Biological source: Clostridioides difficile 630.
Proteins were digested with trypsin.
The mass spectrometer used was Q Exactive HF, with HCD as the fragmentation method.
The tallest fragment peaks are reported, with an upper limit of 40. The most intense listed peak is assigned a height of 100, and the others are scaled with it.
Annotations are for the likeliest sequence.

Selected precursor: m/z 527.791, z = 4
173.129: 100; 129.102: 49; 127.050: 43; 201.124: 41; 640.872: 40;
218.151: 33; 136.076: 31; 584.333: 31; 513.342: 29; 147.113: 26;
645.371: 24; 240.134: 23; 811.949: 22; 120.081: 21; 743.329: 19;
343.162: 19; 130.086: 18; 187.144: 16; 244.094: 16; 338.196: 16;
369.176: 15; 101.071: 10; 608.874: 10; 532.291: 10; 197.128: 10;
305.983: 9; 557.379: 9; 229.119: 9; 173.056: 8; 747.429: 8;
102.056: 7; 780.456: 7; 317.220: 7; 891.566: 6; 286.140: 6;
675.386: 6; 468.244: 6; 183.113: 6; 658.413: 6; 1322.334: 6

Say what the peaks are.
imm. E 102.056
y1-H2O 129.102
y1-NH3 130.086
y1 147.113
b2 173.056
y2-NH3 201.124
y2 218.151
b3 286.140
y3 317.220
internal-VEN 343.162
b4-H2O 369.176
b5-H2O 468.244
y5 513.342
y10²⁺ 584.333
y11-CH4SO²⁺ 608.874
y11²⁺ 640.872
y13²⁺ 747.429
y14²⁺ 811.949
y8 891.566

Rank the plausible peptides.
GDITVENVLM(ox)EHLKPVVAK
Probability: 99%

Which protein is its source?
UDP-N-acetylglucosamine 1-carboxyvinyltransferase (murA, Q18CL1), residues 253 to 271.